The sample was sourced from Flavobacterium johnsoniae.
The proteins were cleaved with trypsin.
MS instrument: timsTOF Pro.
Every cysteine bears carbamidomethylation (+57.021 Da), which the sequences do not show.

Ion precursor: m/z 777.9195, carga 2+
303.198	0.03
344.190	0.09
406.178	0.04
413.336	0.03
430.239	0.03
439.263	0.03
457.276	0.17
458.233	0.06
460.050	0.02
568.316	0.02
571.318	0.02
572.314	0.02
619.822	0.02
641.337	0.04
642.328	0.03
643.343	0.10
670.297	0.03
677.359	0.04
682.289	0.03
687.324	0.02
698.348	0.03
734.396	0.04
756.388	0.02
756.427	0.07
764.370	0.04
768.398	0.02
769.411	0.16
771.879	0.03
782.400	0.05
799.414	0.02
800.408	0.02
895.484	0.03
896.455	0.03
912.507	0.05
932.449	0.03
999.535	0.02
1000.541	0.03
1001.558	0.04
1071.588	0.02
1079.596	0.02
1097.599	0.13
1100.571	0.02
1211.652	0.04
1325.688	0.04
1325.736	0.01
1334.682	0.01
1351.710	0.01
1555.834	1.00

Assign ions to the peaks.
* 303.198 = y3
* 457.276 = y5
* 643.343 = y7
* 756.427 = y8
* 1000.541 = y10
* 1097.599 = y11
* 1211.652 = y12
* 1325.688 = y13
* 344.190 = b3
* 458.233 = b4
* 799.414 = b7
* 912.507 = b8
* 1351.710 = b13
* 568.316 = y6-H2O
* 1079.596 = y11-H2O
* 782.400 = b7-NH3
* 895.484 = b8-NH3
* 1334.682 = b13-NH3
* 430.239 = a4
* 769.411 = prec-NH3(2+)
* 641.337 = int PMLIGE

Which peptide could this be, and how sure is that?
TKNNPMLIGEPGVGK
P(correct): 99%

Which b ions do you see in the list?
b3, b4, b7, b8 and b13.

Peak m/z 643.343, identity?
m/z 643.343 is y7: the last 7 residues (GEPGVGK), charge 1+.

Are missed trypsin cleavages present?
1, C-terminal to K2.